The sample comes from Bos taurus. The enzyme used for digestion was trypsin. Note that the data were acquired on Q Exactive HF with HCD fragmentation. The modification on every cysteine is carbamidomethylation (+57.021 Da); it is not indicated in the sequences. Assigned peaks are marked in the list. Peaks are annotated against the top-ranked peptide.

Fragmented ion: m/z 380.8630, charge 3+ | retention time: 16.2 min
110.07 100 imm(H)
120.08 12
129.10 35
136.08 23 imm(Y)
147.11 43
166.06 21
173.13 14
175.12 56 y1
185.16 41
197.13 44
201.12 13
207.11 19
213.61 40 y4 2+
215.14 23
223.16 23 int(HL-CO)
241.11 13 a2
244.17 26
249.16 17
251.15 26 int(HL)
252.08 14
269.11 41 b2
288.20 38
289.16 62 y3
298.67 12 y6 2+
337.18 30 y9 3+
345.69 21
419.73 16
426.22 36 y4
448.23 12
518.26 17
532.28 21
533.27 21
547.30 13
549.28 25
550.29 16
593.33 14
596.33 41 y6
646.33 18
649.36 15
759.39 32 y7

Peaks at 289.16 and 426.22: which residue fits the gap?
Observed difference: 137.06. Matching residue: histidine (H). Residue mass: 137.06.

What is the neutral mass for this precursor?
1139.567 Da, the result of (m/z minus 1.00728) times 3.

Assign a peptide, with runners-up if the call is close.
MHLYGLHGGR, 99%